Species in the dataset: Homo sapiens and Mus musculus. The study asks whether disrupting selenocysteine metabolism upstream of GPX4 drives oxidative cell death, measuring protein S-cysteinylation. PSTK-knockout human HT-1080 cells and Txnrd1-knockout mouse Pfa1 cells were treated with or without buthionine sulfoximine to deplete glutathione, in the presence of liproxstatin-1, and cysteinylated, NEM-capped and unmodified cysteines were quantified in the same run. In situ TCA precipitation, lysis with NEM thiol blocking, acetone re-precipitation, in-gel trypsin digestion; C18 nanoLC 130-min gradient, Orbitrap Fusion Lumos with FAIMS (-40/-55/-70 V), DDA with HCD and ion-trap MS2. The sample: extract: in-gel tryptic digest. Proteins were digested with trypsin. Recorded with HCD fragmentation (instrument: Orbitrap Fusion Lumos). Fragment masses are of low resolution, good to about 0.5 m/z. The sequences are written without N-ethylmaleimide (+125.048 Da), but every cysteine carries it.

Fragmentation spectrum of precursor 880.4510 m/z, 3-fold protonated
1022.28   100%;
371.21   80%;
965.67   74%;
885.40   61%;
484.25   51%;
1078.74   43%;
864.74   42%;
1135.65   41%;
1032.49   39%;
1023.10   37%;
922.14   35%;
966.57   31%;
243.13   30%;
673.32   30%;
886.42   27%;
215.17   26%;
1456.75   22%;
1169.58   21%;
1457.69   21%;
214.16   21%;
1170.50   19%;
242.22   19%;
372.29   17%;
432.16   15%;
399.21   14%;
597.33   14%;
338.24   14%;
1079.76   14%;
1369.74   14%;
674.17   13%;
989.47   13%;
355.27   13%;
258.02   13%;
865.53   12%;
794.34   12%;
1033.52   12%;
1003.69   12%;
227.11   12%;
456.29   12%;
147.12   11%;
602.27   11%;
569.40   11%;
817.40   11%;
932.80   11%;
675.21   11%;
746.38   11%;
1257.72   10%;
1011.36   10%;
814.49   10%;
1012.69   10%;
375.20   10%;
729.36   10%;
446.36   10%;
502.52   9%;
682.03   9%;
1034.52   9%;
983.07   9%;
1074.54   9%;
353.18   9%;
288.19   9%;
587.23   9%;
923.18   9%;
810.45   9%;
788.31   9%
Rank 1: LEQLILSDTGISSLHFPDAGIGCK
Estimated confidence: 0.99
Close rivals: none found
Mods: only the fixed ones | Calculated mass: 2638.3313 Da | Matched intensity: 65% | Cleavages seen: 18 of 23 | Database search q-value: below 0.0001 | Neutral mass: 2638.331 Da
Peak identities: y(1)+ = 147.12; y(2)+ = 375.20; y(3)+ = 432.16; y(5)+ = 602.27; y(6)+ = 673.32; y(7)+ = 788.31; y(8)+ = 885.40; y(9)+ = 1032.49; y(10)+ = 1169.58; y(12)+ = 1369.74; y(13)+ = 1456.75; y(16)++ = 864.74; y(17)++ = 922.14; y(18)++ = 965.67; y(19)++ = 1022.28; y(20)++ = 1078.74; b(2)+ = 243.13; b(3)+ = 371.21; b(4)+ = 484.25; b(5)+ = 597.33; b(3)-H2O+ = 353.18; a(2)+ = 215.17; a(4)+ = 456.29; a(5)+ = 569.40; b(3)+ 13C = 372.29; y(6)+ 13C = 674.17; y(8)+ 13C = 886.42; y(9)+ 13C = 1033.52; y(10)+ 13C = 1170.50; y(13)+ 13C = 1457.69